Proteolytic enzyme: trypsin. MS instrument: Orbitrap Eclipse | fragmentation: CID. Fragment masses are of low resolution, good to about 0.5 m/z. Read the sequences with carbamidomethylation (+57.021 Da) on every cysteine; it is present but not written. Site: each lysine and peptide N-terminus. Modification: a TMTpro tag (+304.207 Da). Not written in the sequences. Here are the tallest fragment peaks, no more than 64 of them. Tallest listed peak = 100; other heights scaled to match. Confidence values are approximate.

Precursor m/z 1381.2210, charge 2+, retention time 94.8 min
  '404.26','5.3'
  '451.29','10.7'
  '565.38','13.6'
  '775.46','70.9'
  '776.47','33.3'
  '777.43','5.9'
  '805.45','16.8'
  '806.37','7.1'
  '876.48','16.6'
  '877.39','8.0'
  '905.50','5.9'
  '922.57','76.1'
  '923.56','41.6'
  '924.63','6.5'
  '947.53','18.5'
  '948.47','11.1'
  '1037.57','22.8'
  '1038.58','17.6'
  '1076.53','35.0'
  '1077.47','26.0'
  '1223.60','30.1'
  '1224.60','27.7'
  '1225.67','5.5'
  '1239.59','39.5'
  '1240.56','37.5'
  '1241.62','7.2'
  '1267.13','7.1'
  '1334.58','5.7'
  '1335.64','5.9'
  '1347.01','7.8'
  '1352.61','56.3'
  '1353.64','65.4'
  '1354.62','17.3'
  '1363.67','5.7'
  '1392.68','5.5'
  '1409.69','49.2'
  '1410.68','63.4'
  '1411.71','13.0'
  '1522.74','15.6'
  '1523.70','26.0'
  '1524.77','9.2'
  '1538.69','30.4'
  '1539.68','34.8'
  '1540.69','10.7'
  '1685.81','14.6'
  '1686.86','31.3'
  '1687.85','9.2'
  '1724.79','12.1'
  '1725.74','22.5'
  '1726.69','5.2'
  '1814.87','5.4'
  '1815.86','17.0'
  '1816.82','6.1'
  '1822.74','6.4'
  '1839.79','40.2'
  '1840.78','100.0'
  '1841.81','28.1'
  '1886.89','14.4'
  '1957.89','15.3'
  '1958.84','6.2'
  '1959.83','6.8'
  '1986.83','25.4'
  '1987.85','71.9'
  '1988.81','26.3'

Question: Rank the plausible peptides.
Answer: VGTGGEAAEYIGEWDFPLNK
Reliability: near certain

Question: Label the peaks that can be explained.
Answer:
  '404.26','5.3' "b1"
  '451.29','10.7' "y1"
  '565.38','13.6' "y2"
  '775.46','70.9' "y4"
  '776.47','33.3' "y4+i"
  '777.43','5.9' "unknown"
  '805.45','16.8' "b6"
  '806.37','7.1' "b6+i"
  '876.48','16.6' "b7"
  '877.39','8.0' "b7+i"
  '905.50','5.9' "y5-17"
  '922.57','76.1' "y5"
  '923.56','41.6' "y5+i"
  '924.63','6.5' "unknown"
  '947.53','18.5' "b8"
  '948.47','11.1' "b8+i"
  '1037.57','22.8' "y6"
  '1038.58','17.6' "y6+i"
  '1076.53','35.0' "b9"
  '1077.47','26.0' "b9+i"
  '1223.60','30.1' "y7"
  '1224.60','27.7' "y7+i"
  '1225.67','5.5' "unknown"
  '1239.59','39.5' "b10"
  '1240.56','37.5' "b10+i"
  '1241.62','7.2' "unknown"
  '1267.13','7.1' "unknown"
  '1334.58','5.7' "unknown"
  '1335.64','5.9' "unknown"
  '1347.01','7.8' "unknown"
  '1352.61','56.3' "y8 or b11"
  '1353.64','65.4' "unknown"
  '1354.62','17.3' "unknown"
  '1363.67','5.7' "unknown"
  '1392.68','5.5' "unknown"
  '1409.69','49.2' "y9 or b12"
  '1410.68','63.4' "unknown"
  '1411.71','13.0' "unknown"
  '1522.74','15.6' "y10"
  '1523.70','26.0' "unknown"
  '1524.77','9.2' "unknown"
  '1538.69','30.4' "b13"
  '1539.68','34.8' "b13+i"
  '1540.69','10.7' "unknown"
  '1685.81','14.6' "y11"
  '1686.86','31.3' "unknown"
  '1687.85','9.2' "unknown"
  '1724.79','12.1' "b14"
  '1725.74','22.5' "unknown"
  '1726.69','5.2' "unknown"
  '1814.87','5.4' "y12"
  '1815.86','17.0' "unknown"
  '1816.82','6.1' "unknown"
  '1822.74','6.4' "b15-17"
  '1839.79','40.2' "b15"
  '1840.78','100.0' "unknown"
  '1841.81','28.1' "unknown"
  '1886.89','14.4' "unknown"
  '1957.89','15.3' "unknown"
  '1958.84','6.2' "unknown"
  '1959.83','6.8' "unknown"
  '1986.83','25.4' "b16"
  '1987.85','71.9' "unknown"
  '1988.81','26.3' "unknown"

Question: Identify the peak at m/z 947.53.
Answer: The peak at m/z 947.53 is the ion b8, which here means the first 8 residues (VGTGGEAA), charge 1+.